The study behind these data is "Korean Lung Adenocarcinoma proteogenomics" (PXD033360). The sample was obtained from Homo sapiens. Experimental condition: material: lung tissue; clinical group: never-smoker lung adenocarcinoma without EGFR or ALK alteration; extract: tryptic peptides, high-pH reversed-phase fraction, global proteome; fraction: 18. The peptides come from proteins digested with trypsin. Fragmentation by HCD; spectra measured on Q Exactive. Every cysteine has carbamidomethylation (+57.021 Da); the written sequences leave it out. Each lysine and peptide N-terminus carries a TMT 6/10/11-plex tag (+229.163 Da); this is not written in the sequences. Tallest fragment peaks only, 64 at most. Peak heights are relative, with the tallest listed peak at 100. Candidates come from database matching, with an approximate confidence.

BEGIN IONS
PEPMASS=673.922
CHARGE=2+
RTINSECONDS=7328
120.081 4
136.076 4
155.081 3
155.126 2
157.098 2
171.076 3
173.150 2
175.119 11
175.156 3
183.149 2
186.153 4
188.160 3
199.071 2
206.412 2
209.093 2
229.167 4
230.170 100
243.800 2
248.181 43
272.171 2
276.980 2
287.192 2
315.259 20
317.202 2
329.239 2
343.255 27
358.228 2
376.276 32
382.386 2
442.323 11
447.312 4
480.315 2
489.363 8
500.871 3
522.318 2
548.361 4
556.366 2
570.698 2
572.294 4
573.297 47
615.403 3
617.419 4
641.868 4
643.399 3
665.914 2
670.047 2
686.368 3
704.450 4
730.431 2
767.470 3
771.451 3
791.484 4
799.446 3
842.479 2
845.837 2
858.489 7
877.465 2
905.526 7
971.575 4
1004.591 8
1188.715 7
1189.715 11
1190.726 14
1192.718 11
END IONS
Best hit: IVNSSQLK - secure
Modifications: only the fixed ones
Chemical formula: C54[13C]8H109N13[15N]2O17
Explained intensity: 50%
Bond coverage: 7 of 7
Protein match: Protein-lysine N-methyltransferase SMYD4 (SMYD4, Q8IYR2)
Observed mass: 1345.829 Da
Assigned peaks:
| m/z | ion |
|---|---|
| 230.170 | tag ion |
| 315.259 | a1 |
| 343.255 | b1 |
| 376.276 | y1 |
| 442.323 | b2 |
| 489.363 | y2 |
| 556.366 | b3 |
| 615.403 | a4 |
| 617.419 | y3 |
| 643.399 | b4 |
| 704.450 | y4 |
| 730.431 | b5 |
| 791.484 | y5 |
| 858.489 | b6 |
| 905.526 | y6 |
| 971.575 | b7 |
| 1004.591 | y7 |